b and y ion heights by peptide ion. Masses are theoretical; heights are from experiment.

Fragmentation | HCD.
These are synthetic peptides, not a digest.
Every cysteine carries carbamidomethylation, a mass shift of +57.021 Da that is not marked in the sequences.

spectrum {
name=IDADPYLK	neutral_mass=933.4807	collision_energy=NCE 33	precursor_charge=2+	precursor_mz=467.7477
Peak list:
mz=147.113 int=0.130 "y1"
mz=229.118 int=0.280 "b2"
mz=260.197 int=0.250 "y2"
mz=300.155 int=0.040 "b3"
mz=415.182 int=0.020 "b4"
mz=423.260 int=0.070 "y3"
mz=520.313 int=1.000 "y4"
mz=635.340 int=0.060 "y5"
mz=675.298 int=0.060 "b6"
mz=706.377 int=0.230 "y6"
mz=821.404 int=0.400 "y7"
}

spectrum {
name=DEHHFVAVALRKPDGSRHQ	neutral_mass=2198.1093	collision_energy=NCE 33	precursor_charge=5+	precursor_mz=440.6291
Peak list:
mz=147.076 int=0.550 "y1"
mz=245.077 int=0.080 "b2"
mz=260.101 int=0.080 "b4^2"
mz=284.135 int=0.120 "y2"
mz=292.649 int=0.240 "y5^2"
mz=333.635 int=0.110 "b5^2"
mz=382.136 int=0.300 "b3"
mz=383.169 int=0.070 "b6^2"
mz=398.688 int=0.050 "y7^2"
mz=418.688 int=0.070 "b7^2"
mz=422.234 int=0.180 "y11^3"
mz=440.236 int=0.370 "y3"
mz=455.257 int=0.250 "y12^3"
mz=478.936 int=0.270 "y13^3"
mz=511.958 int=0.050 "y14^3"
mz=519.195 int=0.400 "b4"
mz=527.268 int=0.050 "y4"
mz=540.786 int=0.080 "y9^2"
mz=584.290 int=0.210 "y5"
mz=597.329 int=0.200 "y10^2"
mz=632.847 int=1.000 "y11^2"
mz=666.263 int=0.210 "b5"
mz=682.381 int=0.370 "y12^2"
mz=717.900 int=0.350 "y13^2"
mz=767.434 int=0.050 "y14^2"
mz=796.370 int=0.050 "y7"
}

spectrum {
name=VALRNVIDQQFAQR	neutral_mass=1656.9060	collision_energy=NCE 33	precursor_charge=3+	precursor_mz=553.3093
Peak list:
mz=171.113 int=0.270 "b2"
mz=175.119 int=0.230 "y1"
mz=277.674 int=0.040 "b5^2"
mz=284.197 int=0.030 "b3"
mz=303.178 int=0.130 "y2"
mz=327.208 int=0.210 "b6^2"
mz=374.215 int=0.450 "y3"
mz=440.298 int=0.060 "b4"
mz=441.264 int=0.070 "b8^2"
mz=521.283 int=0.920 "y4"
mz=554.341 int=1.000 "b5"
mz=649.342 int=0.420 "y5"
mz=653.409 int=0.820 "b6"
mz=678.375 int=0.040 "b12^2"
mz=687.865 int=0.040 "y11^2"
mz=744.408 int=0.270 "y12^2"
mz=766.493 int=0.340 "b7"
mz=777.400 int=0.250 "y6"
mz=779.926 int=0.250 "y13^2"
mz=881.520 int=0.400 "b8"
mz=892.427 int=0.520 "y7"
mz=1009.579 int=0.130 "b9"
mz=1137.637 int=0.050 "b10"
}

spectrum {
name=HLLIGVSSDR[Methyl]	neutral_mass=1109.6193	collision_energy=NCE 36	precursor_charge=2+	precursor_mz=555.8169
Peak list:
mz=189.135 int=0.290 "y1"
mz=251.150 int=0.880 "b2"
mz=304.162 int=0.010 "y2"
mz=364.234 int=0.190 "b3"
mz=391.194 int=0.020 "y3"
mz=477.318 int=0.030 "b4"
mz=478.226 int=0.070 "y4"
mz=534.340 int=0.010 "b5"
mz=577.294 int=0.050 "y5"
mz=634.315 int=0.450 "y6"
mz=747.400 int=0.450 "y7"
mz=860.484 int=1.000 "y8"
mz=973.568 int=0.280 "y9"
}

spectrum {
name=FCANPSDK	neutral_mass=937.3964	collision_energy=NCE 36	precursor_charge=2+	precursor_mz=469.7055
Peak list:
mz=147.113 int=0.110 "y1"
mz=262.140 int=0.180 "y2"
mz=308.106 int=0.150 "b2"
mz=349.172 int=0.150 "y3"
mz=379.143 int=0.030 "b3"
mz=446.225 int=1.000 "y4"
mz=560.267 int=0.160 "y5"
mz=631.305 int=0.340 "y6"
mz=791.335 int=0.260 "y7"
}

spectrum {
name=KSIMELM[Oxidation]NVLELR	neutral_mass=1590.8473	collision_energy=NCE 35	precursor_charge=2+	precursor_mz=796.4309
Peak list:
mz=175.119 int=1.000 "y1"
mz=216.134 int=0.313 "b2"
mz=288.203 int=0.926 "y2"
mz=329.218 int=0.254 "b3"
mz=417.246 int=0.239 "y3"
mz=460.259 int=0.224 "b4"
mz=530.330 int=0.343 "y4"
mz=589.301 int=0.194 "b5"
mz=629.398 int=0.149 "y5"
mz=702.385 int=0.164 "b6"
mz=732.383 int=0.045 "y12^2"
mz=743.441 int=0.418 "y6"
mz=890.476 int=0.328 "y7"
mz=1003.560 int=0.298 "y8"
mz=1062.532 int=0.075 "b9"
mz=1132.603 int=0.388 "y9"
mz=1263.644 int=0.373 "y10"
mz=1376.728 int=0.075 "y11"
mz=1463.760 int=0.134 "y12"
}

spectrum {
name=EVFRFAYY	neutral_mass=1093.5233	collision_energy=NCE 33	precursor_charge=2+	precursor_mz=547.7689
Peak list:
mz=182.081 int=1.000 "y1"
mz=229.118 int=0.070 "b2"
mz=345.145 int=0.260 "y2"
mz=532.288 int=0.110 "b4"
mz=679.356 int=0.110 "b5"
mz=719.351 int=0.110 "y5"
mz=750.393 int=0.570 "b6"
mz=866.420 int=0.630 "y6"
mz=913.457 int=0.390 "b7"
mz=965.488 int=0.040 "y7"
}

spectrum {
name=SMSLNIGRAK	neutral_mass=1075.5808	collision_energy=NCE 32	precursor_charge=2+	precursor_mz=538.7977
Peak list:
mz=147.113 int=0.430 "y1"
mz=218.150 int=0.040 "y2"
mz=219.080 int=0.360 "b2"
mz=306.112 int=0.380 "b3"
mz=329.703 int=0.040 "y6^2"
mz=386.245 int=0.070 "y7^2"
mz=429.761 int=0.290 "y8^2"
mz=431.272 int=0.420 "y4"
mz=495.282 int=0.080 "y9^2"
mz=544.357 int=0.320 "y5"
mz=658.399 int=1.000 "y6"
mz=771.484 int=0.240 "y7"
mz=858.516 int=0.620 "y8"
mz=930.483 int=0.070 "b9"
}